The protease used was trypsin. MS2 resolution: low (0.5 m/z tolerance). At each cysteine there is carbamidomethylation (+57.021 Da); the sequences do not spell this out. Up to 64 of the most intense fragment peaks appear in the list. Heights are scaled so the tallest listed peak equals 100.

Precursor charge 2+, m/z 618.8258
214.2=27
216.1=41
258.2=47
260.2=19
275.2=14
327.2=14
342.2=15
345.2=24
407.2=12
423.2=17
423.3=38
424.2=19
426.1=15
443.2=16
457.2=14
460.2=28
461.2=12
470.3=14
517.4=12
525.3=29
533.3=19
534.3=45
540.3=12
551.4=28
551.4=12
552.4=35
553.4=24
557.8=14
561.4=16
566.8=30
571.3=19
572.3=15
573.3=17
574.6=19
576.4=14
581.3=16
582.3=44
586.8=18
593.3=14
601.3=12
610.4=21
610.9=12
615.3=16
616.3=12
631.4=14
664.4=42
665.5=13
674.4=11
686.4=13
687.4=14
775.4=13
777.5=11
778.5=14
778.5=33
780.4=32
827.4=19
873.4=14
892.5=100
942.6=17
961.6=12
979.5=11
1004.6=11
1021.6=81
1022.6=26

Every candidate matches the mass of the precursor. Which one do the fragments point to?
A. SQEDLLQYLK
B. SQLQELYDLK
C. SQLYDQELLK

Choice A, SQEDLLQYLK.

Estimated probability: 99%
Interpreted peaks: 892.5 y7, 1021.6 y8, 534.3 y4-17, 664.4 y5, 216.1 b2, 423.3 y3, 460.2 b4, 551.4 y4, 1022.6 y8 13C, 345.2 b3, 260.2 y2, 533.3 y4-18, 573.3 b5, 443.2 b4-17, 327.2 b3-18, 686.4 b6, 665.5 y5 13C, 777.5 y6, 1004.6 y8-17